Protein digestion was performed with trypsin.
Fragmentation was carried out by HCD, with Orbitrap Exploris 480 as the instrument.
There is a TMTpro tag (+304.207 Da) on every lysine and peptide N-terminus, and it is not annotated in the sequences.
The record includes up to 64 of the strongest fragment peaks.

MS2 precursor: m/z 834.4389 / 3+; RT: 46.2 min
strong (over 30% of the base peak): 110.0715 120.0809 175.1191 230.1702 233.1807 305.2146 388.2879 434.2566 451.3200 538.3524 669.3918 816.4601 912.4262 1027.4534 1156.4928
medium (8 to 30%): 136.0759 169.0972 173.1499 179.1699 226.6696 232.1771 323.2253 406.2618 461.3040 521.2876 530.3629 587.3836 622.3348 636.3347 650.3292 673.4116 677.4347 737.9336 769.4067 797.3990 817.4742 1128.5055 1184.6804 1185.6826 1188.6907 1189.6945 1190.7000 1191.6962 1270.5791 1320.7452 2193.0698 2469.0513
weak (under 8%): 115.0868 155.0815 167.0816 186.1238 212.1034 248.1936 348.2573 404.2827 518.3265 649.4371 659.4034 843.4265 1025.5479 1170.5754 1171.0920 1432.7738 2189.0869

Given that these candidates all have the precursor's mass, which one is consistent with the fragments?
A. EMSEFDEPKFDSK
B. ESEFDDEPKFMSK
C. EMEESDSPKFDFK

Candidate B.

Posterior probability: 0.99
Explained peaks: 120.0809 -> Imm-F; 305.2146 -> whole tag; 406.2618 -> a1+; 434.2566 -> b1+; 451.3200 -> y1+; 521.2876 -> b2+; 530.3629 -> PK internal; 538.3524 -> y2+; 622.3348 -> a3+; 650.3292 -> b3+; 659.4034 -> EPK internal; 669.3918 -> y3+; 673.4116 -> y6++; 677.4347 -> PKF internal; 737.9336 -> y7++; 769.4067 -> a4+; 797.3990 -> b4+; 816.4601 -> y4+; 843.4265 -> b9++; 912.4262 -> b5+; 1027.4534 -> b6+; 1128.5055 -> a7+; 1156.4928 -> b7+